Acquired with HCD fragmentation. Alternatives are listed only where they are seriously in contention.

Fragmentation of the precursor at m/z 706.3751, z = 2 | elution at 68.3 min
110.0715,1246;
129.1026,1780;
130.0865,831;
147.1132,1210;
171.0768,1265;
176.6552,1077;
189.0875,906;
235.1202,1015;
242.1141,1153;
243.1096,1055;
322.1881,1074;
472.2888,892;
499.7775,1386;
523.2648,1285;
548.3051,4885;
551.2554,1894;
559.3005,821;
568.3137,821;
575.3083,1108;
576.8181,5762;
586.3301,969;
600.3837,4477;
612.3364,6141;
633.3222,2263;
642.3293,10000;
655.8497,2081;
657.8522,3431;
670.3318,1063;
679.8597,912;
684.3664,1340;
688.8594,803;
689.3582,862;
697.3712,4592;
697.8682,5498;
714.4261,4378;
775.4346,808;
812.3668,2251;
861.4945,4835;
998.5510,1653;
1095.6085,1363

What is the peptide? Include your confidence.
TSAGPHFNPLSRK (confidence 99%)

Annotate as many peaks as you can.
612.3364 (y11 2+); 576.8181 (y10 2+); 697.8682 (precursor-NH3 2+); 548.3051 (y9 2+); 861.4945 (y7); 697.3712 (precursor-H2O 2+); 600.3837 (y5); 714.4261 (y6); 633.3222 (b12 2+); 812.3668 (b8); 655.8497 (y12 2+); 551.2554 (b6); 129.1026 (y1-H2O); 998.5510 (y8); 499.7775 (y8 2+); 1095.6085 (y9); 523.2648 (a6); 171.0768 (b2-H2O); 110.0715 (immonium H); 147.1132 (y1); 242.1141 (b3-H2O); 235.1202 (internal PH); 189.0875 (b2); 130.0865 (y1-NH3); 568.3137 (y10-NH3 2+)

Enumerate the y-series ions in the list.
y1, y5, y6, y7, y8, y9, y10, y11 and y12.

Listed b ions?
b2, b6, b8 and b12.

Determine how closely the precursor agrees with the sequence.
Error in ppm: -0.8 (calculated m/z 706.3757).

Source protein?
Superoxide dismutase [Cu-Zn] (SOD1, P00441), residues 59 to 71.